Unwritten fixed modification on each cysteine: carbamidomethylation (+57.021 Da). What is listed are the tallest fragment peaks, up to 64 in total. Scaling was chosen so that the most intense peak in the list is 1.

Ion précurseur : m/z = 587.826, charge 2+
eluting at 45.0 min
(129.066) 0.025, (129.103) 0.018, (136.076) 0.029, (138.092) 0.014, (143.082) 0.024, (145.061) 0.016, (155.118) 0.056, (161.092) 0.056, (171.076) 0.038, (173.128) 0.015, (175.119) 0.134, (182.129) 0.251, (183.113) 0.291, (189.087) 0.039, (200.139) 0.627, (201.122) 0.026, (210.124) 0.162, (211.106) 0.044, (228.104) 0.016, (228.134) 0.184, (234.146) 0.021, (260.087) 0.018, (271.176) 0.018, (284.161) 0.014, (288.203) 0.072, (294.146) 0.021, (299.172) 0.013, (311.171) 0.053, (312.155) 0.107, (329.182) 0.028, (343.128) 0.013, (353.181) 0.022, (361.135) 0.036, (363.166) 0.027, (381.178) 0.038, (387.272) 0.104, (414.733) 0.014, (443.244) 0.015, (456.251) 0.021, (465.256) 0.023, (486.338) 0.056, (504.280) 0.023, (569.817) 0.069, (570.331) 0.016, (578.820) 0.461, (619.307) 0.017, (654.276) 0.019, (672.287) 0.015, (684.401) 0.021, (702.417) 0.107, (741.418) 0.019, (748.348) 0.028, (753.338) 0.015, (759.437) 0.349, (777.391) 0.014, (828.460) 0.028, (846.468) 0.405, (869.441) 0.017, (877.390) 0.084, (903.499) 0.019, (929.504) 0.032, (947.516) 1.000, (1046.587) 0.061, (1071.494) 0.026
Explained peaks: 145.061: int(SG), 161.092: int(TS-CO), 171.076: int(TS-H2O), 173.128: int(VT-CO), 175.119: y1, 183.113: int(VT-H2O), 189.087: int(TS), 200.139: a2, 201.122: int(VT), 210.124: b2-H2O, 211.106: b2-NH3, 228.134: b2, 260.087: int(SGD), 271.176: y2-NH3, 288.203: y2, 311.171: b3-H2O, 312.155: b3-NH3, 329.182: b3, 361.135: int(TSGD), 387.272: y3, 414.733: y8-H2O++, 465.256: y9-H2O++, 486.338: y4, 578.820: precursor-H2O++, 672.287: b7-NH3, 684.401: y6-H2O, 702.417: y6, 759.437: y7, 828.460: y8-H2O, 846.468: y8, 869.441: b9-H2O, 929.504: y9-H2O, 947.516: y9, 1046.587: y10
Top hit: QVTSGDTVVIR (prob. 99%)
PTMs: none
Formula: C49H87N15O18
Organism: Ramazzottius varieornatus
Measured neutral mass: 1173.637 Da
Likely co-fragmented peptide: NLAEEDSEIR (2+), giving 299.172: b3, 504.280: y4, 619.307: y5, 748.348: y6, 877.390: y7

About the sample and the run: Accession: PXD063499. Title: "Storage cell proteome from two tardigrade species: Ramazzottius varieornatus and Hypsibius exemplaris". The study's record names Ramazzottius varieornatus and Hypsibius exemplaris. Recorded for this sample: material: storage cells; treatment: starved 48 h. Peptides were generated by digestion with trypsin. Spectra were acquired by HCD fragmentation; the instrument was Orbitrap Exploris 480.